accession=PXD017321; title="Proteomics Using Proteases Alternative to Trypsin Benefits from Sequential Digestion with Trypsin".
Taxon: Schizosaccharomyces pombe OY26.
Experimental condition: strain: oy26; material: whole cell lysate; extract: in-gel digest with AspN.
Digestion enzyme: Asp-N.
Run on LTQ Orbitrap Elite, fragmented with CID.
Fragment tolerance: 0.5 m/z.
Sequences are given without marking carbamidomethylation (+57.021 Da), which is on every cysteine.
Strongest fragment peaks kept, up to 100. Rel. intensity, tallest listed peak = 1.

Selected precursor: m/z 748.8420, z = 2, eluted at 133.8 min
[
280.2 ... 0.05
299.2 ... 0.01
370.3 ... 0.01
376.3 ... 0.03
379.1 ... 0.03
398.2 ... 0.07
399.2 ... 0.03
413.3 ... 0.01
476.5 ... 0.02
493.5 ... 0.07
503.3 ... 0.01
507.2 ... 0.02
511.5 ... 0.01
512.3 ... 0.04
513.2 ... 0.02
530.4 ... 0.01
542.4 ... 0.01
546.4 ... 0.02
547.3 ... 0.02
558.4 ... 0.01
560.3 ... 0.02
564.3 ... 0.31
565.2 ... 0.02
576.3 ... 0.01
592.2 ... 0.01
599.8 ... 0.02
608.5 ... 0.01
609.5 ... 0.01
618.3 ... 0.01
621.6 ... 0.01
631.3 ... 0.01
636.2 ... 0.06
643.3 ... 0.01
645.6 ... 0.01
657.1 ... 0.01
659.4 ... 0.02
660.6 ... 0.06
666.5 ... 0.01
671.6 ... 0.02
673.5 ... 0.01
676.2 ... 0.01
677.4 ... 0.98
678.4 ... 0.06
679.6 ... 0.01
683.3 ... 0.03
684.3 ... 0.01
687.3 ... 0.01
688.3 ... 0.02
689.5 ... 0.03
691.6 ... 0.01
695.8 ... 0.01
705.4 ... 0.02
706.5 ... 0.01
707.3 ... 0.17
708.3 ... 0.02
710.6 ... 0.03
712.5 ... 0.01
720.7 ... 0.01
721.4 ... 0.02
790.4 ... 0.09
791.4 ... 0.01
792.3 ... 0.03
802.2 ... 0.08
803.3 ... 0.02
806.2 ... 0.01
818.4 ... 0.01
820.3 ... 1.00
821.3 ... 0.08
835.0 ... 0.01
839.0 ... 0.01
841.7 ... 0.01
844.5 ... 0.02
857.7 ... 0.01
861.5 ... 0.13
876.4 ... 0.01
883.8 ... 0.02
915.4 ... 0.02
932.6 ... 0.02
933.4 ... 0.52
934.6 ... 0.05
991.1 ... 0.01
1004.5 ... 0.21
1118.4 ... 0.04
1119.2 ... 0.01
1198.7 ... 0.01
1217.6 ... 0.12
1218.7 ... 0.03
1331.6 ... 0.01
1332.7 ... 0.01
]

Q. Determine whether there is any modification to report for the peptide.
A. No.

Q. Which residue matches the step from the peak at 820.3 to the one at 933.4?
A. The spacing comes out at 113.1. That corresponds to leucine or isoleucine (L/I), residue mass 113.1.

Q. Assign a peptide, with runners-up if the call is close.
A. DEMMEAIIANVNF
Conf.: secure

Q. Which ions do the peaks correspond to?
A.
280.2	y2+
376.3	b3+
379.1	y3+
546.4	y5-H2O+
547.3	y5-NH3+
564.3	y5+
565.2	y5+ 13C
636.2	b5+
659.4	y6-H2O+
677.4	y6+
678.4	y6+ 13C
707.3	b6+
708.3	b6+ 13C
790.4	y7+
791.4	y7+ 13C
792.3	a7+
802.2	b7-H2O+
803.3	b7-H2O+ 13C
820.3	b7+
821.3	b7+ 13C
861.5	y8+
915.4	b8-H2O+
933.4	b8+
934.6	b8+ 13C
1004.5	b9+
1118.4	b10+
1119.2	b10+ 13C
1217.6	b11+
1218.7	b11+ 13C

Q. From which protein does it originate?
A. 4-nitrophenylphosphatase (pho2, Q00472), residues 223 to 235.

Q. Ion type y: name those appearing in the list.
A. y2, y3, y5, y6, y7 and y8.

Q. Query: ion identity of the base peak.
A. The peak at m/z 820.3 belongs to b7+, i.e. the first 7 residues (DEMMEAI), charge 1+.

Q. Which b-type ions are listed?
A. b3, b5, b6, b7, b8, b9, b10 and b11.